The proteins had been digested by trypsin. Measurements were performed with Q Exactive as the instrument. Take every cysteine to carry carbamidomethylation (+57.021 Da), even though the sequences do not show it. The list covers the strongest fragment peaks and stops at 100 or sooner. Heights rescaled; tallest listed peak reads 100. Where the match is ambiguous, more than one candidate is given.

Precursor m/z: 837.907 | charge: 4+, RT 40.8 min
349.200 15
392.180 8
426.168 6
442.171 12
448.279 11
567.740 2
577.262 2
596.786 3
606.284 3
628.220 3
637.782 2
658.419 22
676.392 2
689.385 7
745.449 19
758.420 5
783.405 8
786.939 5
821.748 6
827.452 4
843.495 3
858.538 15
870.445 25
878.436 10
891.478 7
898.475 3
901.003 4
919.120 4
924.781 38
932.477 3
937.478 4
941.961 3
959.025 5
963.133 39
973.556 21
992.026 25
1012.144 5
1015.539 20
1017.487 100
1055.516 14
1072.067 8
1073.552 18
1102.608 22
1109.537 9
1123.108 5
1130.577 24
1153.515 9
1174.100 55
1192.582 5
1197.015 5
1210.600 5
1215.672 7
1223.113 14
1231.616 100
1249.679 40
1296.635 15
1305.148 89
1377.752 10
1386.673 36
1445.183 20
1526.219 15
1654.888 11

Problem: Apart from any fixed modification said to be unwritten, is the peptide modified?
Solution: The answer is no.

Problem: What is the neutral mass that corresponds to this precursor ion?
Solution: 3347.599 Da. Working: subtract the proton mass 1.00728 from the m/z, then multiply by 4.

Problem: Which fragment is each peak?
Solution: y4 (448.279), y6 +PI (658.419), y7 +S (745.449), y8 +L (858.538), y9 +D (973.556), y10 +E (1102.608), y11 +F (1249.679), y12 +K (1377.752), y12^2 (689.385), y14^2 +FE (827.452), y15^2 +K (891.478), y17^2 +SN (992.026), y18^2 +Y (1073.552), y19^2 +N (1130.577), y20^2 +S (1174.100), y21^2 +D (1231.616), y22^2 +F (1305.148), y22^3 (870.445), y23^2 +Y (1386.673), y23^3 (924.781), y24^3 +D (963.133), y25^3 +Y (1017.487), b5 (577.262), y21-17^2 (1223.113), y22-17^2 (1296.635), internal-IYD (392.180), internal-DYF (426.168)

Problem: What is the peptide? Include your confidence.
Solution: NAIYDYFDSNYSNKFEKFEDLSPIVTTK, 0.99

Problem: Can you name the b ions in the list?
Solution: b5.